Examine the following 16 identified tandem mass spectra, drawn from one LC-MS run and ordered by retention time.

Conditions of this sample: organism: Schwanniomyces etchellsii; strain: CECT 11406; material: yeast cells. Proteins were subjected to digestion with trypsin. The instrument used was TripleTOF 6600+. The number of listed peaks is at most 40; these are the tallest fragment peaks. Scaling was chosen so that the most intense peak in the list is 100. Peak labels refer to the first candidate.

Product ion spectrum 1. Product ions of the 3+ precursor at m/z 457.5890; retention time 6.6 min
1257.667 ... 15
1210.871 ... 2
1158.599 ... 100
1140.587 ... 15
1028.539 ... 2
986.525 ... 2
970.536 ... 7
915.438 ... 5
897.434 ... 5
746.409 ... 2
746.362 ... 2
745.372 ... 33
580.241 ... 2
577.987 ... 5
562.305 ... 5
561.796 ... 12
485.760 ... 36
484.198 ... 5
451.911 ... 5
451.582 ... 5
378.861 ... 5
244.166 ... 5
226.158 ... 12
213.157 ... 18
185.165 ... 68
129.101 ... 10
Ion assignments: y2 +PK at 244.17; y7 at 745.37; y9 +PK at 970.54; y9^2+ at 485.76; y11 +ST at 1158.60; y12 +V at 1257.67; b2 +LV at 213.16; y1-H2O at 129.10; y11-H2O at 1140.59; a2 at 185.17; precursor-H2O^3+ at 451.58; precursor-NH3^3+ at 451.91
Sequence: LVSTPKPESSTPK
Posterior probability: 0.90
Intensity explained: 83%

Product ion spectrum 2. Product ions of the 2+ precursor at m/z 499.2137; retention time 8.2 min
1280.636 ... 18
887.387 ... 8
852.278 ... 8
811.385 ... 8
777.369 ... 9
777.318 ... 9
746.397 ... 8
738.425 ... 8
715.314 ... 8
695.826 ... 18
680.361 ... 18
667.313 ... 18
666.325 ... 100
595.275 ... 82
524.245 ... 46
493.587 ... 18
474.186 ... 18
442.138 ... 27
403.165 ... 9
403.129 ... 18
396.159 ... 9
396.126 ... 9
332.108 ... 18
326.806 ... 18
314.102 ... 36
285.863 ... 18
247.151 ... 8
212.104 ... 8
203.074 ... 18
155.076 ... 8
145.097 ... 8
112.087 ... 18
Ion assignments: y4 at 524.25; y5 +A at 595.28; y6 +A at 666.33; b3 +DSE at 332.11; b5 +AA at 474.19; b3-H2O at 314.10; imm R-NH3 at 112.09
Sequence: DSEAASFDR
Posterior probability: 0.90
Intensity explained: 50%

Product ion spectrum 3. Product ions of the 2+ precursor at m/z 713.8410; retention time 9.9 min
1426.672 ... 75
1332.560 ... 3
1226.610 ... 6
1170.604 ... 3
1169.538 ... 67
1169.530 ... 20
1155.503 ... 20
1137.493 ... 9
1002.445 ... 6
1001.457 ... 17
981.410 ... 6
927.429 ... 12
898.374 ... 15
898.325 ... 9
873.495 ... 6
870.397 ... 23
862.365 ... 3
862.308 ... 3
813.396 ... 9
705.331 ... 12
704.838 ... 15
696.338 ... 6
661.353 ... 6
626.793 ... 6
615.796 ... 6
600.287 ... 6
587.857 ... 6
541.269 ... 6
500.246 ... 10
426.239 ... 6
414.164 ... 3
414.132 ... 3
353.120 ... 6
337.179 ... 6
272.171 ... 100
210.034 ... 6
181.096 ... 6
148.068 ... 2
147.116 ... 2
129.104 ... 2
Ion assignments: y2 +PR at 272.17; y5 +GPD at 541.27; y9 at 813.40; y10 +G at 870.40; y11 +M at 1001.46; y13 +PA at 1169.54; b5 at 426.24; b14 at 1155.50; y14-H2O^2+ at 626.79; b14-H2O at 1137.49; a2 at 129.10; precursor-H2O^2+ at 704.84; precursor-NH3^2+ at 705.33; precursor at 1426.67
Sequence: VGTPAMGGGASGPDPR
Posterior probability: 0.90
Intensity explained: 69%

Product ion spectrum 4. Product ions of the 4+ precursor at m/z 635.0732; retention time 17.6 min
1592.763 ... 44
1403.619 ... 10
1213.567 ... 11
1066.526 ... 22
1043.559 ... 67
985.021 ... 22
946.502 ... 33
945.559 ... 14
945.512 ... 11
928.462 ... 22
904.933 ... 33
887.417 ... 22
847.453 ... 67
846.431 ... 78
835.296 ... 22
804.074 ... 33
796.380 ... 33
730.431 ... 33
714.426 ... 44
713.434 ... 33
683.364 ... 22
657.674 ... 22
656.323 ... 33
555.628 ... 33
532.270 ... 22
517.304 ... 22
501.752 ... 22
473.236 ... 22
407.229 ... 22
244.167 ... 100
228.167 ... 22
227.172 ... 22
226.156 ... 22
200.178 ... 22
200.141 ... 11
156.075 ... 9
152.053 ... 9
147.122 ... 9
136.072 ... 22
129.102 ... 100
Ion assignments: y2 +PK at 244.17; y3 +Y at 407.23; y5 +IY at 683.36; y6 +Y at 846.43; y7 +V at 945.51; y10^2+ +DHN at 656.32; y15^2+ at 904.93; b2 +KP at 226.16; b14 at 1592.76; y1-H2O at 129.10; internal PFVE at 473.24
Sequence: KPFVEKPVDGEDHNVYIYYPK
Posterior probability: 0.90
Intensity explained: 40%

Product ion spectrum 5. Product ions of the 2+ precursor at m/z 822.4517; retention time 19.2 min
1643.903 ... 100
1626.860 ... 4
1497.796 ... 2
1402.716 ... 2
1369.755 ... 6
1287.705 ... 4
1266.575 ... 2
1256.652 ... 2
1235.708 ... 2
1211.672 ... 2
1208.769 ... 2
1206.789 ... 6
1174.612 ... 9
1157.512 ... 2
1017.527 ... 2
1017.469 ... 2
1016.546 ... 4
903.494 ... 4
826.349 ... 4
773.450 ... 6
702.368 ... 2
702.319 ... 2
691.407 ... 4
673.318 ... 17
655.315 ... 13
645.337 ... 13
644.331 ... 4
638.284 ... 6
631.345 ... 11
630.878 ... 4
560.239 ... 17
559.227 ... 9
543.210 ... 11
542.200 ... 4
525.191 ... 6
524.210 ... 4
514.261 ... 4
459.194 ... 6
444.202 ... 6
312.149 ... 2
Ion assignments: y7 at 773.45; y9 +NE at 1016.55; y11 +SA at 1174.61; y12 +L at 1287.71; y13 +D at 1402.72; b12 at 1256.65; b13 +L at 1369.76; b14 +Q at 1497.80; precursor at 1643.90
Sequence: KLDLSANEVSAQLQK
Posterior probability: 0.90
Intensity explained: 43%

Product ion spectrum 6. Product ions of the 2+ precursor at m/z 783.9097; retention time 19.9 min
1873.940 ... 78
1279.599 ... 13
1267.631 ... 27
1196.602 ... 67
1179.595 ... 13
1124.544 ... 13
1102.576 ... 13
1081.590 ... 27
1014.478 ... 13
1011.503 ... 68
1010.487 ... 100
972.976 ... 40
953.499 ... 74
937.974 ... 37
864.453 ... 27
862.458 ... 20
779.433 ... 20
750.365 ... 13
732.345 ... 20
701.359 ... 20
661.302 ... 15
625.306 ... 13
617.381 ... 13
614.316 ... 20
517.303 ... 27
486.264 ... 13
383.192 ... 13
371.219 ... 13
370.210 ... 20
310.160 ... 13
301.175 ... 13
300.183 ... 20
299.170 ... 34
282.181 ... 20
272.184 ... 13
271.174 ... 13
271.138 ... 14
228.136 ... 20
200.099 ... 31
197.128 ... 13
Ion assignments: y4 at 517.30; y6 +YV at 779.43; y8 +SS at 953.50; y10 +DQ at 1196.60; y11 +A at 1267.63; b5 at 486.26; b6 +Q at 614.32; b7 +S at 701.36; b12 at 1279.60; y2-NH3 at 271.17; y11-H2O^2+ at 625.31; b3-H2O at 282.18
Sequence: LSVADQSSYVQTLR
Posterior probability: 0.99
Intensity explained: 31%

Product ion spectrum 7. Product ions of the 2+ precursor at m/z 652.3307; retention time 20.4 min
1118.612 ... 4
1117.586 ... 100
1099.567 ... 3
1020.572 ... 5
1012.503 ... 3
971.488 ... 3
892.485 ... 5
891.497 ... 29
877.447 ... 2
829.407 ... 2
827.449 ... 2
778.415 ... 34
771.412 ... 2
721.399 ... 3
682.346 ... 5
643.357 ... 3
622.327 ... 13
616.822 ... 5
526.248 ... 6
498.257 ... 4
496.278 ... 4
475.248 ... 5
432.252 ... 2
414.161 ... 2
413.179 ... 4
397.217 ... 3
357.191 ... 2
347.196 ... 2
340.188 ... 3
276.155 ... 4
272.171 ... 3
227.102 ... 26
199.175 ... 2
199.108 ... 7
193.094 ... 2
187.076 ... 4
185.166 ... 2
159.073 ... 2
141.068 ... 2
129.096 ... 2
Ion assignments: y2 +EK at 276.16; y3 +A at 347.20; y4 +Q at 475.25; y5 +F at 622.33; y6 +V at 721.40; y7 +G at 778.42; y8 +L at 891.50; y10 +PE at 1117.59; y11^2+ +D at 616.82; b2 +AD at 187.08; b5 +PEL at 526.25; b7 +GV at 682.35; b8 +F at 829.41; y10-H2O at 1099.57; a5 at 498.26; internal PE-CO at 199.11; internal PE at 227.10; internal PEL at 340.19; internal PELGV at 496.28
Sequence: ADPELGVFQAEK
Posterior probability: 0.99
Intensity explained: 83%

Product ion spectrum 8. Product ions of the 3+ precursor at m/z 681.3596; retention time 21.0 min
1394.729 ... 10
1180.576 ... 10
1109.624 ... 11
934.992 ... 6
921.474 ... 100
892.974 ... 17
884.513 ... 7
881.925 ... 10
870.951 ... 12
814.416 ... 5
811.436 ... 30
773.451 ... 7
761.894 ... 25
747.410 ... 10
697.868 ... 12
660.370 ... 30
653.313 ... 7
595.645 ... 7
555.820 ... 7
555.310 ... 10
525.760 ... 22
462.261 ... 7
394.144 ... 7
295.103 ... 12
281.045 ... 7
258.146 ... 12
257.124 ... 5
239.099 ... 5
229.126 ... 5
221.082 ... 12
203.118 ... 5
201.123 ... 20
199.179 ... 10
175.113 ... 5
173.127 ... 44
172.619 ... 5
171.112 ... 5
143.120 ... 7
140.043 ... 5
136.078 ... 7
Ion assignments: y4 at 462.26; y6 +PT at 660.37; y7 +L at 773.45; y12 at 1394.73; y12^2+ at 697.87; y13^2+ +Q at 761.89; y14^2+ +V at 811.44; y15^2+ +Y at 892.97; y15^3+ at 595.65; y16^2+ +G at 921.47; b2 +SI at 201.12; b3 +G at 258.15; a2 at 173.13; internal IG at 171.11; internal QQ at 257.12; imm Y at 136.08
Sequence: SIGYVQQQDLHLPTSTVR
Posterior probability: 0.90
Intensity explained: 62%

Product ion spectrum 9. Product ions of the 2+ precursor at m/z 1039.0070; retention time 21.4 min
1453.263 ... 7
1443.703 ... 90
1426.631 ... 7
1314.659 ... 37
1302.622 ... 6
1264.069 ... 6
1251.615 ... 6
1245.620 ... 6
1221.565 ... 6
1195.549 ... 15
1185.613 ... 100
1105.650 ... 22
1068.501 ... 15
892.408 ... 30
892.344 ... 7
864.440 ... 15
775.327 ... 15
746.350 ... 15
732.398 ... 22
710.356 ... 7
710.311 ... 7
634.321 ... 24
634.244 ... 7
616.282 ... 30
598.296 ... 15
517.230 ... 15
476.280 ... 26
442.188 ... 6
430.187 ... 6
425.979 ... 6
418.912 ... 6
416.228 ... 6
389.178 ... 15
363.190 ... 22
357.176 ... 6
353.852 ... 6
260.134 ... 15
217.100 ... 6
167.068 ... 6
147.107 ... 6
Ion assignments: y3 +SEK at 363.19; y4 +I at 476.28; y6 +QQ at 732.40; y10 at 1185.61; y11 +E at 1314.66; y12 +E at 1443.70; b6 at 634.32; b8 +EE at 892.41; b4-H2O at 389.18; b7-NH3 at 746.35; internal QVE at 357.18
Sequence: SATFQVEEPEQVQQISEK
Posterior probability: 0.90
Intensity explained: 57%

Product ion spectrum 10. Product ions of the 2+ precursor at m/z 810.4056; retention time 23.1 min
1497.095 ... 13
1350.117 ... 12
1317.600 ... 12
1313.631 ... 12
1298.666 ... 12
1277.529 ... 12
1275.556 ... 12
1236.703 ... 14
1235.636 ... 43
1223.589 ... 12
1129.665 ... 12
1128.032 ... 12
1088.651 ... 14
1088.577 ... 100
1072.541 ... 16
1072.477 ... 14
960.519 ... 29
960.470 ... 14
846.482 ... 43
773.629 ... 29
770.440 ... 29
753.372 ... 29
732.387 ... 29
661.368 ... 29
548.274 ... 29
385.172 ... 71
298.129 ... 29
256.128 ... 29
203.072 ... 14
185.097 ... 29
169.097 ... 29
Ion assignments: y5 at 548.27; y6 +L at 661.37; y7 +A at 732.39; y9 +DI at 960.52; y11 +GA at 1088.58; y12 +F at 1235.64; b3 +SPA at 256.13; b4 +E at 385.17; b11 at 1072.54; internal PA at 169.10
Sequence: SPAEFGADIALGTSQR
Posterior probability: 0.90
Intensity explained: 51%

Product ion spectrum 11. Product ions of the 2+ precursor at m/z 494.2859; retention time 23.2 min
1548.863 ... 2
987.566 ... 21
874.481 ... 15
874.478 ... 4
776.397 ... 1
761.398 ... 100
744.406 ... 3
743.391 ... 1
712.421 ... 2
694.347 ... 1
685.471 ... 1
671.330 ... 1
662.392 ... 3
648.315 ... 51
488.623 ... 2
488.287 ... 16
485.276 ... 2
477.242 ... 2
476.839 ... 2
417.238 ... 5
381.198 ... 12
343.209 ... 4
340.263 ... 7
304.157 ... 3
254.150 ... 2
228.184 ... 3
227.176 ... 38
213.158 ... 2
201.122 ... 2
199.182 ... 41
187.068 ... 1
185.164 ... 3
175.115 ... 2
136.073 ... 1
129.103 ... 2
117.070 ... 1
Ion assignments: y2 +ER at 304.16; y3 +L at 417.24; y4 +A at 488.29; y5 +C[+57.0215] at 648.32; y6 +L at 761.40; y6^2+ at 381.20; y7 +L at 874.48; b2 +LL at 227.18; b3 +L at 340.26; y6-H2O at 743.39; a2 at 199.18; precursor-H2O^2+ at 485.28; precursor at 987.57
Sequence: LLLC[+57.0215]ALER
Posterior probability: 0.99
Intensity explained: 86%

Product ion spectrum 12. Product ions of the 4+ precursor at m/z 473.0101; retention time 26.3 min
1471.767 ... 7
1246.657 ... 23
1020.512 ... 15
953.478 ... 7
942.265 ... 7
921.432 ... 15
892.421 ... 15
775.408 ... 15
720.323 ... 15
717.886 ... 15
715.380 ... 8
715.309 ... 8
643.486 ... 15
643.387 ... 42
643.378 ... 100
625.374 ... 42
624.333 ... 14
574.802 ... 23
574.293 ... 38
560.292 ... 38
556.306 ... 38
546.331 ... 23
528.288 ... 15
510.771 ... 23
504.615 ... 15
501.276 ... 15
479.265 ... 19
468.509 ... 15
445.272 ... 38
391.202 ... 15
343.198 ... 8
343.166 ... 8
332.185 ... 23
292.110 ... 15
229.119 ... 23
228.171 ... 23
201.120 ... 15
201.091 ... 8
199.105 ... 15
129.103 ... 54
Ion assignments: y4 at 445.27; y5 +T at 546.33; y6 +P at 643.38; b2 +VK at 228.17; b9^2+ at 574.29; b10 +V at 1246.66; y1-H2O at 129.10; y2-NH3 at 201.12; y6-H2O at 625.37; y12-H2O^2+ at 715.38; precursor-H2O^4+ at 468.51; internal KVD at 343.20; internal KDF at 391.20
Sequence: VKVDEWKDFVPTLNAK
Posterior probability: 0.90
Intensity explained: 46%

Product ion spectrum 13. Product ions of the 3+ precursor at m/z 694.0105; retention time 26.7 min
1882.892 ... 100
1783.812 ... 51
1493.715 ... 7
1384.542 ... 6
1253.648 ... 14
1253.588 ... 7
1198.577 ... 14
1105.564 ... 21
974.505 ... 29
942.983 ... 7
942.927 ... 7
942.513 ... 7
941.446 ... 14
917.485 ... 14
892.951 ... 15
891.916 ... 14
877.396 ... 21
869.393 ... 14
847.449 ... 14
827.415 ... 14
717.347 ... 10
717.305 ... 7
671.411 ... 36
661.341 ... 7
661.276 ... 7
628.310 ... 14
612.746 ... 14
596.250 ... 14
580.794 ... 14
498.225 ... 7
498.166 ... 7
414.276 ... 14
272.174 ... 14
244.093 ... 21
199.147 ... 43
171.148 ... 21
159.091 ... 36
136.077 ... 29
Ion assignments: y7 at 917.49; y8 +G at 974.51; y9 +M at 1105.56; y15^2+ at 891.92; y16^2+ +V at 941.45; b2 +VV at 199.15; a2 at 171.15; imm W at 159.09
Sequence: VVVGENETFMGAEDWIRK
Posterior probability: 0.90
Intensity explained: 27%

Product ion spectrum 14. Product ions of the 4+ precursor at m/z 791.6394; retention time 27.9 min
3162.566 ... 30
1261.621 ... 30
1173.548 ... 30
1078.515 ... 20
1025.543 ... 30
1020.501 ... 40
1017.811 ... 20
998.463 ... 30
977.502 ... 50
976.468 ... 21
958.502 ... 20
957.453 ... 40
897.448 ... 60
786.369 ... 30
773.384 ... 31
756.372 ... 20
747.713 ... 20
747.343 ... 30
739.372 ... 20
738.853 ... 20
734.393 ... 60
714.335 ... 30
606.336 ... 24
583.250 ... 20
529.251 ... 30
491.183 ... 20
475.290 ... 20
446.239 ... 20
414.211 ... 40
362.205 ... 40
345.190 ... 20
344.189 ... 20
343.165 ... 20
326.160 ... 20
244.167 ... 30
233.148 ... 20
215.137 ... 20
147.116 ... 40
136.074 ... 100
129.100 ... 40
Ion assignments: y1 +K at 147.12; y3 +SQ at 362.21; y4 +L at 475.29; y5 +M at 606.34; y6 +Q at 734.39; y7 +Y at 897.45; y15^2+ at 998.46; y20^2+ at 1261.62; b3 +IYH at 414.21; b4 +D at 529.25; b18^3+ at 756.37; imm Y at 136.07
Sequence: IYHDLAIDKVYEKYEEEQYQMLSQK
Posterior probability: 0.90
Intensity explained: 40%

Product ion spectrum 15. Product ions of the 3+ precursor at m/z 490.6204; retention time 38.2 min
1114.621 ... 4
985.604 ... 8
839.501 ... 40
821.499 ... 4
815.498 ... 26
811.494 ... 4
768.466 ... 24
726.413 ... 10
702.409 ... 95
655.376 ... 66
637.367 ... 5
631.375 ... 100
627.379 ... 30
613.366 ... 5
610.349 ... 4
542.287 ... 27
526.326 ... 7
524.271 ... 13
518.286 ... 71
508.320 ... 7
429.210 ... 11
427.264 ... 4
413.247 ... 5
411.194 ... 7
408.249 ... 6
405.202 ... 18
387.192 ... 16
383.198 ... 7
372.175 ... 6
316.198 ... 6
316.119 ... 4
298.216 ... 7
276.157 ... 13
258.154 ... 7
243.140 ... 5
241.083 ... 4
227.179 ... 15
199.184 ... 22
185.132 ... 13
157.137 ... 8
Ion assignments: y2 +EK at 276.16; y3 +E at 405.20; y4 +L at 518.29; y5 +L at 631.38; y6 +A at 702.41; y7 +L at 815.50; y7^2+ at 408.25; y9 +GL at 985.60; b2 +LI at 227.18; b5 +EEG at 542.29; b6 +L at 655.38; b7 +L at 768.47; b8 +A at 839.50; y3-H2O at 387.19; y5-H2O at 613.37; b5-H2O at 524.27; b6-H2O at 637.37; b8-H2O at 821.50; a2 at 199.18; a6 at 627.38; internal LA at 185.13; internal LLA at 298.22; internal EEG at 316.12; internal EGLL at 413.25
Sequence: LIEEGLLALLEEK
Posterior probability: 0.99
Intensity explained: 86%

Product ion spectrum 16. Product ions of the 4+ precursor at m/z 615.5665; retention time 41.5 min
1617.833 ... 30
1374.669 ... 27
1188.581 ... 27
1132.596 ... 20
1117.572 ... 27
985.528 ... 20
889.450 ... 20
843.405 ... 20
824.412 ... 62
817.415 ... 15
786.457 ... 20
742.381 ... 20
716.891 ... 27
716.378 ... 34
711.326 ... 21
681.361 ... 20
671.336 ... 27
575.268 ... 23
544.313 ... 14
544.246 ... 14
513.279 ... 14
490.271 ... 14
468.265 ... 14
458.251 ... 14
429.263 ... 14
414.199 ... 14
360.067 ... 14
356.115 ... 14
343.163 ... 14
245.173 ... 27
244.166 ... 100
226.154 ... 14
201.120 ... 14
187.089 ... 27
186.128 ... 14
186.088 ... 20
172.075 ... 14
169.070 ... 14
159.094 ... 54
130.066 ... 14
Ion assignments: y2 +PK at 244.17; y5 +GKD at 544.31; y10 at 985.53; y11 +F at 1132.60; y14^2+ +ADI at 716.38; y15 +W at 1617.83; b2 +AN at 186.09; b4 +VE at 414.20; y2-H2O at 226.15; b7-H2O at 711.33; b8-H2O at 824.41; internal NVE at 343.16; imm W at 159.09
Sequence: ANVEVESIWADIFAGALEGKDPK
Posterior probability: 0.90
Intensity explained: 45%